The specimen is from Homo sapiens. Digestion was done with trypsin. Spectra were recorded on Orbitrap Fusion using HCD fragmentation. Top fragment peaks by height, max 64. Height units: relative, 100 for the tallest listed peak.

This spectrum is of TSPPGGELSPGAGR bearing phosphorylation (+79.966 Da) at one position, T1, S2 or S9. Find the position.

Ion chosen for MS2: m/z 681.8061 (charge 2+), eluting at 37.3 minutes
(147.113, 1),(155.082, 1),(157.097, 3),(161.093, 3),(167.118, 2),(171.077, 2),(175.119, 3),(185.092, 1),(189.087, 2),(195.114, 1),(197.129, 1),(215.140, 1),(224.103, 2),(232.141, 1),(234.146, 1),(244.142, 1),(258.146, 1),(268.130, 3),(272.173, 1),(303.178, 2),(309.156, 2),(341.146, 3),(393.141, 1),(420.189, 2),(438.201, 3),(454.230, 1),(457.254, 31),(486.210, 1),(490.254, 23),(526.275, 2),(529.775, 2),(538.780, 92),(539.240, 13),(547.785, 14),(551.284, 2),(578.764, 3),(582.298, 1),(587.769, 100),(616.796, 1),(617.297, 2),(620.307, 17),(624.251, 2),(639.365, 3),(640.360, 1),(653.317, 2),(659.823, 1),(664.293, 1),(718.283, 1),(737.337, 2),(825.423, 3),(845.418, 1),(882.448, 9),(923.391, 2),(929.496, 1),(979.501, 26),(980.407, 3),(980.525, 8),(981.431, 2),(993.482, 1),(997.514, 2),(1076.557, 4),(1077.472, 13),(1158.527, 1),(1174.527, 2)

The residue carrying it is S9: TSPPGGELS[Phospho]PGAGR. Modification at S9 explains y11++ at 539.240, y12++ at 587.769 and y11+ at 1077.472; modification at S2 does not. Modification at S9 explains y11++ at 539.240, y12++ at 587.769 and y11+ at 1077.472; modification at T1 does not.

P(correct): 99%
Fragment matches: 175.119 -> y1+ | 232.141 -> y2+ | 303.178 -> y3+ | 457.254 -> y5+ | 624.251 -> y6+ | 737.337 -> y7+ | 923.391 -> y9+ | 1077.472 -> y11+ | 539.240 -> y11++ | 1174.527 -> y12+ | 587.769 -> y12++ | 189.087 -> b2+ | 526.275 -> y6-H3PO4+ | 639.365 -> y7-H3PO4+ | 825.423 -> y9-H3PO4+ | 882.448 -> y10-H3PO4+ | 979.501 -> y11-H3PO4+ | 490.254 -> y11-H3PO4++ | 1076.557 -> y12-H3PO4+ | 538.780 -> y12-H3PO4++ | 578.764 -> y12-H2O++ | 582.298 -> y13-H3PO4++ | 171.077 -> b2-H2O+ | 268.130 -> b3-H2O+ | 161.093 -> a2+ | 258.146 -> a3+ | 155.082 -> int PG | 157.097 -> int SP-CO | 167.118 -> int PP-CO | 185.092 -> int SP | 195.114 -> int PP | 309.156 -> int PPGG | 341.146 -> int PGGE | 438.201 -> int PPGGE | 454.230 -> int PGGEL | 551.284 -> int PPGGEL